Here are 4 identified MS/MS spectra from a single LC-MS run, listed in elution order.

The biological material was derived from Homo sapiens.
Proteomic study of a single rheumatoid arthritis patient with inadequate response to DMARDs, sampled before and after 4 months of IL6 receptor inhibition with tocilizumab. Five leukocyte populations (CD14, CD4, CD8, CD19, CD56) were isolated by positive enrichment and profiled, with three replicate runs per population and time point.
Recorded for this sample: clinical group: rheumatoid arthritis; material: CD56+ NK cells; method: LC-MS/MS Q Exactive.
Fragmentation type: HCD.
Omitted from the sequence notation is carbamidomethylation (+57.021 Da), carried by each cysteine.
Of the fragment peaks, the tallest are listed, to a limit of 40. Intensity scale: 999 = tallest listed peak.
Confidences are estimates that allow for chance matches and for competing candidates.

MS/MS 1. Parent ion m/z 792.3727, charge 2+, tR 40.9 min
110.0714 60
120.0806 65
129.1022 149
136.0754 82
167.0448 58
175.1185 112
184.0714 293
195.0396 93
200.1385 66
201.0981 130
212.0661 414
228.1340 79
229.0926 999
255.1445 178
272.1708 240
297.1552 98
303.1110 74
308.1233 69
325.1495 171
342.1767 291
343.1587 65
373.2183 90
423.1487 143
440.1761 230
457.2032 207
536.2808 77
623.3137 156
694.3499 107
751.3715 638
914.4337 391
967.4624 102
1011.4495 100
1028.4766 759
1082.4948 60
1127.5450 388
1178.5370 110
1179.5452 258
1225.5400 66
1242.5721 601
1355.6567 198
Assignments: 175.1185 (y1), 272.1708 (y2), 373.2183 (y3), 536.2808 (y4), 623.3137 (y5), 694.3499 (y6), 751.3715 (y7), 914.4337 (y8), 1028.4766 (y9), 1127.5450 (y10), 1242.5721 (y11), 1355.6567 (y12), 229.0926 (b2), 342.1767 (b3), 457.2032 (b4), 255.1445 (y2-NH3), 1011.4495 (y9-NH3), 1225.5400 (y11-NH3), 212.0661 (b2-NH3), 325.1495 (b3-NH3), 440.1761 (b4-NH3), 201.0981 (a2), 200.1385 (int. NL-CO), 228.1340 (int. NL), 343.1587 (int. NLD), 136.0754 (imm Y)
Match: NNLDVNYGASYTPR - 0.99

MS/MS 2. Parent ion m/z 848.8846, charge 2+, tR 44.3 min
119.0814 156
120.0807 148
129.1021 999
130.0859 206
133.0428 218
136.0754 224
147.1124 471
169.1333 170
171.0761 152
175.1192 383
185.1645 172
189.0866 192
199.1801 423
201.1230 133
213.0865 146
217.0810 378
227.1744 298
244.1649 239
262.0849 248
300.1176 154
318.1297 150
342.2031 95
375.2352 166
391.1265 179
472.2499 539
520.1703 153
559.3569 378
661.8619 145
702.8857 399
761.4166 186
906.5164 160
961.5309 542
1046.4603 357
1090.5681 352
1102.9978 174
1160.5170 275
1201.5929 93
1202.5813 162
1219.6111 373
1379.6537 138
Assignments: 175.1192 (y1), 375.2352 (y3), 559.3569 (y5), 761.4166 (y7), 961.5309 (y9), 1090.5681 (y10), 1219.6111 (y11), 1379.6537 (y12), 217.0810 (b2), 318.1297 (b3), 1202.5813 (y11-NH3), 300.1176 (b3-H2O), 189.0866 (a2), 391.1265 (int. ETC), 520.1703 (int. ETCE), 133.0428 (imm C(cam))
Match: SETCEEISSDALTVR - 0.99

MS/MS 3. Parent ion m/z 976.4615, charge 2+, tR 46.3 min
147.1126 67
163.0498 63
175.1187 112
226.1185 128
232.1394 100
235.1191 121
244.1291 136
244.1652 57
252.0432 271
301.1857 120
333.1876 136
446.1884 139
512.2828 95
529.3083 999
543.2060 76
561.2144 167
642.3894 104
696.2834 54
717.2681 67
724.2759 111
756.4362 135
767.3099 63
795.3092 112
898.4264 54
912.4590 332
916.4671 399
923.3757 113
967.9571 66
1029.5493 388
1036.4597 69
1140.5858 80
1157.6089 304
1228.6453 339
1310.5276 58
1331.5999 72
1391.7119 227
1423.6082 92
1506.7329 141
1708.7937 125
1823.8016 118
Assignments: 175.1187 (y1), 232.1394 (y2), 333.1876 (y3), 529.3083 (y5), 642.3894 (y6), 756.4362 (y7), 916.4671 (y8), 1029.5493 (y9), 1157.6089 (y10), 1228.6453 (y11), 1391.7119 (y12), 1506.7329 (y13), 1708.7937 (y15), 244.1291 (b2), 446.1884 (b4), 561.2144 (b5), 724.2759 (b6), 795.3092 (b7), 923.3757 (b8), 1036.4597 (b9), 1310.5276 (b11), 1423.6082 (b12), 512.2828 (y5-NH3), 1140.5858 (y10-NH3), 226.1185 (b2-H2O), 543.2060 (b5-H2O), 696.2834 (a6), 967.9571 (p-NH3²⁺)
Match: KDSDDYAQLCNIPVTGR - 0.99

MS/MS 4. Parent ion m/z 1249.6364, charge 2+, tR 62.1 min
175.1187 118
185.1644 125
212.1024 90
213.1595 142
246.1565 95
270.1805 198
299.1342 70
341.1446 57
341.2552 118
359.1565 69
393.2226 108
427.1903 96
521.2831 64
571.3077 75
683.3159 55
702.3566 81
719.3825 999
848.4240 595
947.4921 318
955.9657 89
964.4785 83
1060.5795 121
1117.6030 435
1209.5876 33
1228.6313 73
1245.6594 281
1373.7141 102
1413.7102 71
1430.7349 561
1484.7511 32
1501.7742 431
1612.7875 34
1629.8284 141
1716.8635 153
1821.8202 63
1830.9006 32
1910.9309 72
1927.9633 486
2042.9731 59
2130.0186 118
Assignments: 175.1187 (y1), 246.1565 (y2), 393.2226 (y3), 521.2831 (y4), 719.3825 (y6), 848.4240 (y7), 947.4921 (y8), 1060.5795 (y9), 1117.6030 (y10), 1245.6594 (y11), 1373.7141 (y12), 1430.7349 (y13), 1501.7742 (y14), 1629.8284 (y15), 1716.8635 (y16), 1830.9006 (y17), 1927.9633 (y18), 964.4785 (y18²⁺), 2042.9731 (y19), 2130.0186 (y20), 213.1595 (b2), 270.1805 (b3), 571.3077 (b6), 702.3566 (y6-NH3), 1228.6313 (y11-NH3), 1413.7102 (y13-NH3), 1484.7511 (y14-NH3), 1910.9309 (y18-NH3), 955.9657 (y18-NH3²⁺), 185.1644 (a2), 212.1024 (int. PN), 299.1342 (int. PNS), 359.1565 (int. GVSD), 427.1903 (int. PNSQ)
Match: LVGVSDPNSQAGQQGLVEPTQFAR - 0.99